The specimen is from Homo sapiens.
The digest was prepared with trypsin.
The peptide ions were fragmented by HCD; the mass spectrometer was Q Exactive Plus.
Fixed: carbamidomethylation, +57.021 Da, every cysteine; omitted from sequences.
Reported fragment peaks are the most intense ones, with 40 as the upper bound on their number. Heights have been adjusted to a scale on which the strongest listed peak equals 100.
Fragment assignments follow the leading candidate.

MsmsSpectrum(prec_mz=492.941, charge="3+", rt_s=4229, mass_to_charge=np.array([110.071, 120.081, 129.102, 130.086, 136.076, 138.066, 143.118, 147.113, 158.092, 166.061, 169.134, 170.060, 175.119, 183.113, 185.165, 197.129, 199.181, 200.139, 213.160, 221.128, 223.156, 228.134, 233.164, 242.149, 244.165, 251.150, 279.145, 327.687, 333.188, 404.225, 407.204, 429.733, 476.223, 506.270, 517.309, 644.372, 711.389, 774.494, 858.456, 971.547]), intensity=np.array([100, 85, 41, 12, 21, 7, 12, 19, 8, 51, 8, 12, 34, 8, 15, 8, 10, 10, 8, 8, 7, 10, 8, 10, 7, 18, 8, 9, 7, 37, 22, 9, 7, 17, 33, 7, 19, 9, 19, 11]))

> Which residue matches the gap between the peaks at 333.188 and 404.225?
A difference of 71.037 is observed; it matches alanine (A), residue mass 71.037.

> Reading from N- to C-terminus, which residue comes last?
R, that is, arginine.

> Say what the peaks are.
H immonium	110.071
F immonium	120.081
a1	138.066
y1-17	158.092
b1	166.061
y1	175.119
VI-28 internal	185.165
QV-28 internal	200.139
VI internal	213.160
QV internal	228.134
LQ internal	242.149
a2	251.150
b2	279.145
y6^2+	327.687
y3	333.188
y4	404.225
b3	407.204
y8^2+	429.733
b4	506.270
y5	517.309
y7	711.389
y8	858.456
y9	971.547

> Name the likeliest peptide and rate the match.
[Formyl]-HLQVIFGHLAASR
P(correct): 85%

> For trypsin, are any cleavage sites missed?
Zero missed sites.